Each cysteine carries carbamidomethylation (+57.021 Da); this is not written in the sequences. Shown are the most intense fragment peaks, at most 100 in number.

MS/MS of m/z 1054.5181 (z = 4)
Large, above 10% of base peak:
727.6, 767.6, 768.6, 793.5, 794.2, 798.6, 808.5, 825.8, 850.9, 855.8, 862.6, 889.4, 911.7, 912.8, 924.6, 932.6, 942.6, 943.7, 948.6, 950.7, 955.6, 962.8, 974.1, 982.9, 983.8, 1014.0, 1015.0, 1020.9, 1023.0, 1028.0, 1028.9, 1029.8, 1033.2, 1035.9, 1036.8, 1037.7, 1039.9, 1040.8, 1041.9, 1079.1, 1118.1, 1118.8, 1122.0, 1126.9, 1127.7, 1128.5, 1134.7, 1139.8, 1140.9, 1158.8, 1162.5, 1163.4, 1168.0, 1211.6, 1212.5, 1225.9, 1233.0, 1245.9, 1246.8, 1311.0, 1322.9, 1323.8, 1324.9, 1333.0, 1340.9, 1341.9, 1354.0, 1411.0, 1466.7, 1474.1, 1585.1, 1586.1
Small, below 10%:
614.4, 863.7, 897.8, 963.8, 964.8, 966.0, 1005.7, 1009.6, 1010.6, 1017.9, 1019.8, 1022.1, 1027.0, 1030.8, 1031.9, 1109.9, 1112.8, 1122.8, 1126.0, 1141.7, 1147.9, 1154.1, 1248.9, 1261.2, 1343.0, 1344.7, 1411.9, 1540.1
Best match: SSQPLSVVIEVPTNNDIVAPGAEVVNGPDDTASSQLEFYR (prob. 0.90)
Theoretical neutral mass: 4214.0655 Da
Precursor mass error: -5.3 ppm
Share of listed intensity explained: 25%
Bonds covered: 12 of 39
Organism: Selaginella moellendorffii
Residues the ladder does not order: S1-V8, P12-V18, P20-G27, P28-A32, E37-R40
Fragment assignments: 614.4 -> y4; 727.6 -> y5; 855.8 -> y6; 942.6 -> y7; 1029.8 -> y8; 1126.9 -> y21^2+; 1162.5 -> y22^2+; 798.6 -> b8; 911.7 -> b9; 1040.8 -> b10; 1139.8 -> b11; 1344.7 -> b27^2+; 943.7 -> y7 13C; 1030.8 -> y8 13C; 1041.9 -> b10 13C; 1140.9 -> b11 13C

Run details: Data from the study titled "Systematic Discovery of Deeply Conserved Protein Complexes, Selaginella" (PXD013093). The specimen is from Selaginella moellendorffii. Experimental condition: run type: fraction series; material: green tissue; extract: native protein extract, size exclusion chromatography; fraction: SEC fraction 30. enzyme=trypsin. Data were collected on Orbitrap Fusion Lumos. Fragments were measured at unit resolution, so match them within 0.5 m/z.